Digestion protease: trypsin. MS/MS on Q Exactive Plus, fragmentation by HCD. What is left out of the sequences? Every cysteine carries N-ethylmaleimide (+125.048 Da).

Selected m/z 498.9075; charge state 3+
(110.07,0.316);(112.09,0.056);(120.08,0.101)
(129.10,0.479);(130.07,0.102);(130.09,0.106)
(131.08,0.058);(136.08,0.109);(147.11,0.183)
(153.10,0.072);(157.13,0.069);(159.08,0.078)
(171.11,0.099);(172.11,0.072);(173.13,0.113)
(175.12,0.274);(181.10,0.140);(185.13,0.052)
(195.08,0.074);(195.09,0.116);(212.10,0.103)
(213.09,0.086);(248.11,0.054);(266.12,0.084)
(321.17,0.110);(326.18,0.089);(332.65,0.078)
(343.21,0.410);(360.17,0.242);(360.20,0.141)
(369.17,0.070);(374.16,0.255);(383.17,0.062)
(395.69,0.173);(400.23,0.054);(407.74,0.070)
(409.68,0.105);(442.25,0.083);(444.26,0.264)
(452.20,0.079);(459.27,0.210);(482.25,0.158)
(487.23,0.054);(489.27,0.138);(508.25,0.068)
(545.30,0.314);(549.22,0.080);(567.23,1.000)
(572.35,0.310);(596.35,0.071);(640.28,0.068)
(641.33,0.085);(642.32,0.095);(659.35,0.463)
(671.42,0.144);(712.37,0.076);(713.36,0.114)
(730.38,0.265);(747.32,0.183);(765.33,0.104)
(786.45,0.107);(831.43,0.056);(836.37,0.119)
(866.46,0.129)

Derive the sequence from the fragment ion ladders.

With m/z 498.9075 and charge 3+, the precursor has a neutral mass of 1493.701 Da.

Series: y; read from: C-terminus; start: water plus a proton (19.018):
y1 175.12: +156.10 = R
y3 343.21: +168.09 = a gap that could be A + P
y4 444.26: +101.05 = T
y5 545.30: +101.04 = T
y6 659.35: +114.05 = N
y7 730.38: +71.03 = A
y8 831.43: +101.05 = T
Gap from the last y ion to MH+: 663.28 = a gap (residues unknown)

b series, reading in from the N-terminus, initial value a proton (1.007):
b2 195.09: +194.08 = a gap that could be G + H
b3 266.12: +71.03 = A
b4 452.20: +186.08 = W
b5 567.23: +115.03 = D
b7 765.33: +198.10 = a gap that could be P + T
b8 836.37: +71.04 = A

Joining the ladders at b 567.23 and y 831.43: 97.06 = P

From these steps alone: [194.08]AWDPTANTT[168.09]R.

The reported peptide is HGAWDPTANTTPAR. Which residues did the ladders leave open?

194.08 = HG (calculated 194.080)
168.09 = PA (calculated 168.090)
The peptide's calculated mass is 1493.701 Da.

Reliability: almost certain
Identified fragments: 175.12 = y1; 343.21 = y3; 172.11 = y3++; 444.26 = y4; 545.30 = y5; 659.35 = y6; 730.38 = y7; 831.43 = y8; 195.09 = b2; 266.12 = b3; 452.20 = b4; 567.23 = b5; 332.65 = b6++; 765.33 = b7; 383.17 = b7++; 836.37 = b8; 326.18 = y3-NH3; 641.33 = y6-H2O; 642.32 = y6-NH3; 321.17 = y6-H2O++; 712.37 = y7-H2O; 713.36 = y7-NH3; 248.11 = b3-H2O; 549.22 = b5-H2O; 747.32 = b7-H2O; 374.16 = b7-H2O++; 409.68 = b8-H2O++; 213.09 = DP internal; 110.07 = Imm-H; 112.09 = Imm-R-NH3